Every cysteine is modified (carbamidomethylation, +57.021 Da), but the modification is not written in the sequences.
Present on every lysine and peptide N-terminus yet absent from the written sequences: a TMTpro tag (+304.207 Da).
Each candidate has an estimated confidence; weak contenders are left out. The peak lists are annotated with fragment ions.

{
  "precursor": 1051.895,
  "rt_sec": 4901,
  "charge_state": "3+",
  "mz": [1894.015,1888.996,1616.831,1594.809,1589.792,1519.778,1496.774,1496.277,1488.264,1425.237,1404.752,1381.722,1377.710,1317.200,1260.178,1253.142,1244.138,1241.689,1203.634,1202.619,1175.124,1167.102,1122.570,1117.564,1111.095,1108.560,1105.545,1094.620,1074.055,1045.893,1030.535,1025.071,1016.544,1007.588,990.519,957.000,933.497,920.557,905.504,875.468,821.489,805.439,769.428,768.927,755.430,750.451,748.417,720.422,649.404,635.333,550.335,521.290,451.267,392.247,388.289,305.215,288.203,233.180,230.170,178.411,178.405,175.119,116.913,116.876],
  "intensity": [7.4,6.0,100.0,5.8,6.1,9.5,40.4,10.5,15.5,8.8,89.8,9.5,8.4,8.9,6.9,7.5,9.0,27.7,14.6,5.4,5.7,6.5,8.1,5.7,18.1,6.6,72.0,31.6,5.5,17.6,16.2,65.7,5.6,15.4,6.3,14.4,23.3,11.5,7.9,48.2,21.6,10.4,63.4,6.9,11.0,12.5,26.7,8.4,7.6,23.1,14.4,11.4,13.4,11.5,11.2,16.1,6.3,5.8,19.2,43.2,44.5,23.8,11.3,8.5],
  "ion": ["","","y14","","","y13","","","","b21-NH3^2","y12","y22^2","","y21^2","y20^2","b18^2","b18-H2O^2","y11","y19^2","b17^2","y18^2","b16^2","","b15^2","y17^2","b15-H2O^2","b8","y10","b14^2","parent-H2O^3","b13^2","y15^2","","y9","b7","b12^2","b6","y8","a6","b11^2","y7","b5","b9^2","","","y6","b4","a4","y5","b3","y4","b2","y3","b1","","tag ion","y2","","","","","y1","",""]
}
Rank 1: SENLGQGDKPDYFSSVATVVYLR
P(correct): 0.99
Could also be: n/a
Chemical formula: C129[13C]14H223N31[15N]4O44
Monoisotopic mass: 3152.6639 Da
Cleavages seen: 22 of 22
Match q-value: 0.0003
From protein: Replication protein A 70 kDa DNA-binding subunit (RPA1, P27694)
Position in protein: 450-472
Taxon: Homo sapiens
Observed mass: 3152.663 Da
Residues whose order the peaks leave open: none

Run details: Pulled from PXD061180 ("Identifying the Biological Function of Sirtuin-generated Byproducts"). Species of origin: Homo sapiens. Recorded for this sample: strain: HCT116; material: cell lysate; extract: soluble fraction after 48-58 °C heat gradient; multiplexed treatments: water control, O-acetyl-ADP-ribose, ADP-ribose, nicotinamide, NAD, AMP (1 mM each). Protease: trypsin. Instrument and fragmentation method: Orbitrap Fusion Lumos, HCD.